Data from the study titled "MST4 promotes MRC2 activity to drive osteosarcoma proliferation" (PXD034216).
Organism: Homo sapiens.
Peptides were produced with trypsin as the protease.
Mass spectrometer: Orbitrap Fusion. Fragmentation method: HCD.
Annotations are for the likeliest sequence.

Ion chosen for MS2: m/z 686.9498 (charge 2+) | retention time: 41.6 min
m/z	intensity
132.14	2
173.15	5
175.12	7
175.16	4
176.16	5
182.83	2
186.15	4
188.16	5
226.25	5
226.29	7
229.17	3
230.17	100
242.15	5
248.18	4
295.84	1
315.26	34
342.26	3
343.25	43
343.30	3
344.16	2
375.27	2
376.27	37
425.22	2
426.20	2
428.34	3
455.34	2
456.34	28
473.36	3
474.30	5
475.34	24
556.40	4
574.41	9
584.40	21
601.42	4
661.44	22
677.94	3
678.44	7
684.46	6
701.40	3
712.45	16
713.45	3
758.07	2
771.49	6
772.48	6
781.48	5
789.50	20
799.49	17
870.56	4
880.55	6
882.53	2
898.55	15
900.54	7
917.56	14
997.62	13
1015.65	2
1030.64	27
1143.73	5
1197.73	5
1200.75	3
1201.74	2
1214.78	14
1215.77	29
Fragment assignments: 376.27 y1 +K[TMT6plex], 475.34 y2 +V, 574.41 y3 +V, 661.44 y4 +S, 789.50 y5 +Q, 917.56 y6 +Q, 1030.64 y7 +L, 343.25 b1 +[TMT6plex]-I, 456.34 b2 +L, 584.40 b3 +Q, 712.45 b4 +Q, 799.49 b5 +S, 898.55 b6 +V, 997.62 b7 +V, 771.49 y5-H2O, 772.48 y5-NH3, 900.54 y6-NH3, 781.48 b5-H2O, 880.55 b6-H2O, 315.26 a1, 428.34 a2, 556.40 a3, 684.46 a4, 870.56 a6, 677.94 precursor-H2O^2, 678.44 precursor-NH3^2, 242.15 int(LQ), 344.16 int(QQS), 230.17 cleaved tag
Best candidate: [TMT6plex]-ILQQSVVK[TMT6plex] [almost certain, 99%]
Modifications: a TMT 6/10/11-plex tag on the N-terminus and a TMT 6/10/11-plex tag on K8 | Formula: C57[13C]8H115N13[15N]2O16 | Intensity explained: 77% | Cleavages seen: 7 of 7 | Protein: Phosducin-like protein 3 (PDCL3, Q9H2J4) | Organism: Homo sapiens | Order not shown by the fragments: none